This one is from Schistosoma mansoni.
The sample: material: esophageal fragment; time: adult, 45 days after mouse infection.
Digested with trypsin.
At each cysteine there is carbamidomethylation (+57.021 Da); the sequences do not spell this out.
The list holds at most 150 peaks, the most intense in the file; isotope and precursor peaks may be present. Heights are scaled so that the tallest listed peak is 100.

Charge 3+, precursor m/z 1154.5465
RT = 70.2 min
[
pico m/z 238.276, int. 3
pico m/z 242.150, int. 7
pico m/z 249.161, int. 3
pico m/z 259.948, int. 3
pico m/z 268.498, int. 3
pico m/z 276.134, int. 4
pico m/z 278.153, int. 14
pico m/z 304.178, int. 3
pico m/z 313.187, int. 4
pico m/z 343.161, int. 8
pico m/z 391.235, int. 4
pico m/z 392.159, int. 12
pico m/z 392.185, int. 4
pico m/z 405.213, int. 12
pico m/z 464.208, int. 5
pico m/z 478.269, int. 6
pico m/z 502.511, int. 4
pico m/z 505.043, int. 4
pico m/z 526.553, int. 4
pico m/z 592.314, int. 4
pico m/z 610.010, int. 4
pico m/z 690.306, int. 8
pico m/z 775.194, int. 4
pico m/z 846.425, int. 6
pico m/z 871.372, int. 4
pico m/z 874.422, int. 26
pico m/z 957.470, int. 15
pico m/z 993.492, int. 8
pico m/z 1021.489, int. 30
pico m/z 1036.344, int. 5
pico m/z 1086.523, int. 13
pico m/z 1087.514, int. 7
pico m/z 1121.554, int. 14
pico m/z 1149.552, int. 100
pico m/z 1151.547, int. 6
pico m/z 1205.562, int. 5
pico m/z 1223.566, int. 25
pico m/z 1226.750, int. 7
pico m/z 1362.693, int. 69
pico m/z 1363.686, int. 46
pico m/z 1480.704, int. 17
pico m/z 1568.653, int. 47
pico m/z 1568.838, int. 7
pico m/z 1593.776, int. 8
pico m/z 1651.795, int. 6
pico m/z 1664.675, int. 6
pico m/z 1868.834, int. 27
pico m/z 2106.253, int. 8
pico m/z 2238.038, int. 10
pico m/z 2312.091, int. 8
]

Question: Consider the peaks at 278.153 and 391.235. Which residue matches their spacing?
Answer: That is a gap of 113.082, so it matches leucine or isoleucine (L/I) (residue mass 113.084).

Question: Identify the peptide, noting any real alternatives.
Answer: FRCPEALFQPSFLGMEASGIHETTYNSIMK
Confidence: 99%
Next best: none

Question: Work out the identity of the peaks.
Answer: 278.153 -> y2 +MK; 391.235 -> y3 +I; 478.269 -> y4 +S; 592.314 -> y5 +N; 957.470 -> y8 +TTY; 1086.523 -> y9 +E; 1223.566 -> y10 +H; 1868.834 -> y17; 304.178 -> b2 +FR; 464.208 -> b3 +C; 690.306 -> b5 +PE; 874.422 -> b7 +AL; 1021.489 -> b8 +F; 1149.552 -> b9 +Q; 1480.704 -> b12 +PSF; 1593.776 -> b13 +L; 1205.562 -> y10-H2O; 846.425 -> a7; 993.492 -> a8; 1121.554 -> a9; 276.134 -> int. FQ; 405.213 -> int. SFLG

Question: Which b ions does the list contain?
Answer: b2, b3, b5, b7, b8, b9, b12 and b13.

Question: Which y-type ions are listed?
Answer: y2, y3, y4, y5, y8, y9, y10 and y17.